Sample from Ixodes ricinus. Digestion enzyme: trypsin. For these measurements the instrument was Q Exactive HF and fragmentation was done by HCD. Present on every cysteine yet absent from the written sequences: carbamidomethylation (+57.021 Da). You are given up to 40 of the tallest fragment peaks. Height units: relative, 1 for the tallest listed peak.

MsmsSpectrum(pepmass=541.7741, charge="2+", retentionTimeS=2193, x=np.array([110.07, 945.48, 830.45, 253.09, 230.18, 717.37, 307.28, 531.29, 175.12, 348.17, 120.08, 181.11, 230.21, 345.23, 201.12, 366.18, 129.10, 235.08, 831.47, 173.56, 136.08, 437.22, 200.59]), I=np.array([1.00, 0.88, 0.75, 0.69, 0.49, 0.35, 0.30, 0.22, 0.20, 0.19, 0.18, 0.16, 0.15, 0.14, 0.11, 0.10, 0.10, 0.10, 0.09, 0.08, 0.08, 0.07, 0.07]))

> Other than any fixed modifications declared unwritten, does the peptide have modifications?
The answer is no.

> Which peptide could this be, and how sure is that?
HDLWGEGLR
Certainty: near certain

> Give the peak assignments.
* 110.07 = H immonium
* 175.12 = y1
* 235.08 = b2-H2O
* 253.09 = b2
* 345.23 = y3
* 348.17 = b3-H2O
* 366.18 = b3
* 531.29 = y5
* 717.37 = y6
* 830.45 = y7
* 945.48 = y8

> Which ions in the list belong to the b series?
b2 and b3.

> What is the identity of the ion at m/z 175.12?
The ion y1 gives the peak at m/z 175.12; it corresponds to the last residue (R), charge 1+.

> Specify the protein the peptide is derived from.
Putative cysteine s-methyltransferase (V5HKG8), residues 321 to 329; number of other genes with the same peptide: 1.